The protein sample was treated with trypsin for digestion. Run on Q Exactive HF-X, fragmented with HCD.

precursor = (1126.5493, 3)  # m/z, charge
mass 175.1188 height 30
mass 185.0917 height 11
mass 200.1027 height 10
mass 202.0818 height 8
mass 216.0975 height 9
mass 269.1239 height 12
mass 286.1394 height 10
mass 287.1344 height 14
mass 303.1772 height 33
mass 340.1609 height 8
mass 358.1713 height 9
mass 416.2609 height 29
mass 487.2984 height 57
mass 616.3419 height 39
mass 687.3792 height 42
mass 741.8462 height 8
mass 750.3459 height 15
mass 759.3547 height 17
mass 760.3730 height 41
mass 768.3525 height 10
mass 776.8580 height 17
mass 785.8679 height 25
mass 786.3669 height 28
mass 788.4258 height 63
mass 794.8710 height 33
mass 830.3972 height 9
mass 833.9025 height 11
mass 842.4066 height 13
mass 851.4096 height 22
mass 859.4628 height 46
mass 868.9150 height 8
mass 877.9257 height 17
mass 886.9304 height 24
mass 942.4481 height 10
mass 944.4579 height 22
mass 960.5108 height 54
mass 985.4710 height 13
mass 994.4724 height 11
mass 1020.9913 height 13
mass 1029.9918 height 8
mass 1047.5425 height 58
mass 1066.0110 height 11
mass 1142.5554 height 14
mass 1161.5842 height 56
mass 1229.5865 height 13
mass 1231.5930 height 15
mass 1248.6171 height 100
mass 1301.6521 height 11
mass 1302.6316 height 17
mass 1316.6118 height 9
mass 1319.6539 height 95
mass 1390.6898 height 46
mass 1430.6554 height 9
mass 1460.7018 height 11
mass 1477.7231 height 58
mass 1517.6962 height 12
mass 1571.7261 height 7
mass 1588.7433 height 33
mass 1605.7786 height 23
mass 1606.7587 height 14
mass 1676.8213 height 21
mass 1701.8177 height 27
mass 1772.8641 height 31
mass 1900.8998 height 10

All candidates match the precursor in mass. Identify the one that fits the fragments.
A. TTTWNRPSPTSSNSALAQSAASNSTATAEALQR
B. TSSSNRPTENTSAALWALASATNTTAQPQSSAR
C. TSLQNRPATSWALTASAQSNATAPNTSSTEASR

Choice A (TTTWNRPSPTSSNSALAQSAASNSTATAEALQR).

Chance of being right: 0.99
Peak assignments:
175.1188 y1
185.0917 b2-18
200.1027 int AQ
202.0818 int SN
216.0975 int QS
269.1239 int AQS-18
286.1394 b3-18
287.1344 int AQS
303.1772 y2
358.1713 int AQSA
416.2609 y3
487.2984 y4
616.3419 y5
687.3792 y6
750.3459 b14-18^2
759.3547 b14^2
760.3730 b6
785.8679 b15-18^2
786.3669 b15-18^2 13C
788.4258 y7
794.8710 b15^2
830.3972 y17-17^2
842.4066 b16-18^2
851.4096 b16^2
859.4628 y8
877.9257 b17-18^2
886.9304 b17^2
942.4481 b18-17^2
944.4579 b8
960.5108 y9
985.4710 b19-18^2
994.4724 b19^2
1020.9913 b20-18^2
1029.9918 b20^2
1047.5425 y10
1142.5554 b10
1161.5842 y11
1229.5865 b11
1231.5930 y12-17
1248.6171 y12
1301.6521 y13-18
1302.6316 y13-17
1316.6118 b12
1319.6539 y13
1390.6898 y14
1430.6554 b13
1460.7018 y15-17
1477.7231 y15
1517.6962 b14
1588.7433 b15
1605.7786 y16
1676.8213 y17
1701.8177 b16
1772.8641 b17
1900.8998 b18